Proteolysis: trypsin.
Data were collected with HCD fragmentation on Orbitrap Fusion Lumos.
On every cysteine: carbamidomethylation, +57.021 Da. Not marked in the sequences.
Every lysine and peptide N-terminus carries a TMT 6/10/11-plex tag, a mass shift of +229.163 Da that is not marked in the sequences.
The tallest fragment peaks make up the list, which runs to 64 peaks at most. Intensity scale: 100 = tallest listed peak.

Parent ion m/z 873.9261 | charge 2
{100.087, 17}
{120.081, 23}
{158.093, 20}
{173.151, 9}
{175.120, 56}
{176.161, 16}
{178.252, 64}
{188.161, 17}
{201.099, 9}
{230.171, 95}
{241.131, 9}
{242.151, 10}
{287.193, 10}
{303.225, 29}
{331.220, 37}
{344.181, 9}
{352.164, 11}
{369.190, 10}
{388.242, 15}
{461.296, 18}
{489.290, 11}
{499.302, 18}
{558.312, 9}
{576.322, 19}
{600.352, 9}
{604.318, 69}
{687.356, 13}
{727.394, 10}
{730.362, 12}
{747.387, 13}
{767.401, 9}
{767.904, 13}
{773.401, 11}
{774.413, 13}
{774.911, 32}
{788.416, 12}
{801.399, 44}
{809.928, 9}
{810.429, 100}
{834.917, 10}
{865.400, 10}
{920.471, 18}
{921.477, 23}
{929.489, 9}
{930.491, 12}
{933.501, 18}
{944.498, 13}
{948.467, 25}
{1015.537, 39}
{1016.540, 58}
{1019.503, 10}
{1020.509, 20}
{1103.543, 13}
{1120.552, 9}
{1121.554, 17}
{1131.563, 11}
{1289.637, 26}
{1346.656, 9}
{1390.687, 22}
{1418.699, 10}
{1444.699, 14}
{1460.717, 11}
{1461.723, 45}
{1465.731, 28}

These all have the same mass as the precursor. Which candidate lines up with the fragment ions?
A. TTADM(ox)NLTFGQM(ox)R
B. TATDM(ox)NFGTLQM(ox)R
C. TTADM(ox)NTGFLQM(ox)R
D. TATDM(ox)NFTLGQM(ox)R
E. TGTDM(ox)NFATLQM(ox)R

Option E: TGTDM(ox)NFATLQM(ox)R. Matched fragment ions of the b and y series: 2 for A, 2 for B, 3 for C, 2 for D and 6 for E.

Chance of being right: 99%
Annotated peaks:
  230.171 tag ion
  604.318 b4
  175.120 y1
  801.399 b6-CH4SO
  331.220 b1
  303.225 a1
  948.467 b7-CH4SO
  120.081 Imm-F
  158.093 y1-NH3
  576.322 a4
  461.296 a3
  499.302 y4-CH4SO
  388.242 b2
  687.356 b5-CH4SO
  489.290 b3
  865.400 b6
  1019.503 b8-CH4SO
  1120.552 b9-CH4SO
  600.352 y5-CH4SO